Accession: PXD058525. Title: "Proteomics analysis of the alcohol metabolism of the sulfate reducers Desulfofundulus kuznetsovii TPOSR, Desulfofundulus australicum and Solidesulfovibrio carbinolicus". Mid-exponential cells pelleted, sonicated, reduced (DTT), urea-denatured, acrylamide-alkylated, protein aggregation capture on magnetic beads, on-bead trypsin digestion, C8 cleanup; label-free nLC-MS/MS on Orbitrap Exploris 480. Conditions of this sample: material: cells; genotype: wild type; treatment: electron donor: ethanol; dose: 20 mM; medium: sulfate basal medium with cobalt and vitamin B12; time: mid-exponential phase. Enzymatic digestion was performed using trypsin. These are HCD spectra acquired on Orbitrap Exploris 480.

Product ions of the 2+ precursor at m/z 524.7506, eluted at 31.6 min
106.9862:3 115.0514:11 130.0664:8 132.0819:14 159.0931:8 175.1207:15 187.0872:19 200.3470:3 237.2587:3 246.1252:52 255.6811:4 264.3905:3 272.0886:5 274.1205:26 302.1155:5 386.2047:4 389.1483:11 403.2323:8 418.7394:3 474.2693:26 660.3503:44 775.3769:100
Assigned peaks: 175.1207 (y1), 403.2323 (y3), 474.2693 (y4), 660.3503 (y5), 775.3769 (y6), 274.1205 (b2), 389.1483 (b3), 386.2047 (y3-NH3), 246.1252 (a2), 302.1155 (int WD), 159.0931 (imm W)
Possible sequences:
- SWDWALDR	confident, 99%
Elemental formula: C48H65N13O14 | Theoretical neutral mass: 1047.4774 Da | Explained intensity: 80% | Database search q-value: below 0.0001 | Observed mass: 1047.487 Da